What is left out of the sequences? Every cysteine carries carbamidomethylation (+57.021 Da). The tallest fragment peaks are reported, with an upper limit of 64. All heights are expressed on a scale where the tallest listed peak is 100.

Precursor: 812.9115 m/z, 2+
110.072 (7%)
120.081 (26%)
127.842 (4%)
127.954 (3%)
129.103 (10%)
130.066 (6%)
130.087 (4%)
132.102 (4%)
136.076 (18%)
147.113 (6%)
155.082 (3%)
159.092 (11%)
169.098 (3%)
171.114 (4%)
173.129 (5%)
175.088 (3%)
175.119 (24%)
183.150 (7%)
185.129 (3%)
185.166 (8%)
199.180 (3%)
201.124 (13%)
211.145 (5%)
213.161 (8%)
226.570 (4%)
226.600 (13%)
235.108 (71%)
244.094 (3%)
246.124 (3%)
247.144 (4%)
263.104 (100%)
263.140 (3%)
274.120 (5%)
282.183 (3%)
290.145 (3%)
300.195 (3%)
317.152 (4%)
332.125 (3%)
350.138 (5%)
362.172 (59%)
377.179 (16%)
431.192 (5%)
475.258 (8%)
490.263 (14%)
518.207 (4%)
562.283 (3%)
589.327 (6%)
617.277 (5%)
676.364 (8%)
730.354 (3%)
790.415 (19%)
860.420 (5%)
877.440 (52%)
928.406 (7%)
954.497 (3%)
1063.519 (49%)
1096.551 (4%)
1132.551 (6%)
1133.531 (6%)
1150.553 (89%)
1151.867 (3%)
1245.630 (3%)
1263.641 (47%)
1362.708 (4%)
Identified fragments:
175.119	y1
290.145	y2
377.179	y3
490.263	y4
589.327	y5
676.364	y6
790.415	y7
877.440	y8
1063.519	y9
1150.553	y10
1263.641	y11
1362.708	y12
263.104	b2
362.172	b3
475.258	b4
562.283	b5
860.420	y8-NH3
1132.551	y10-H2O
1133.531	y10-NH3
1245.630	y11-H2O
730.354	b6-H2O
235.108	a2
173.129	int. LS-CO
185.166	int. VL-CO
201.124	int. LS
213.161	int. VL
246.124	int. SW-CO
247.144	int. FV
274.120	int. SW
282.183	int. VLS-H2O
300.195	int. VLS
120.081	F immonium
159.092	W immonium
Likeliest peptide: DFVLSWSNSVLSDR
Chance of being right: 0.99
Theoretical neutral mass: 1623.7893 Da
Bonds covered: 12 of 13
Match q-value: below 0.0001
Precursor neutral mass: 1623.808 Da

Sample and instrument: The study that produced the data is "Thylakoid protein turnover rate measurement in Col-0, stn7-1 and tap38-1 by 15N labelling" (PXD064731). The biological source of the sample is Arabidopsis thaliana. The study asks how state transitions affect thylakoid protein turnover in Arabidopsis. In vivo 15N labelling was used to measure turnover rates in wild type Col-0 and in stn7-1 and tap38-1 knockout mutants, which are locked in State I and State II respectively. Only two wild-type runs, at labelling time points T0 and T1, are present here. Digest: trypsin. Run on Orbitrap Exploris 240, fragmented with HCD.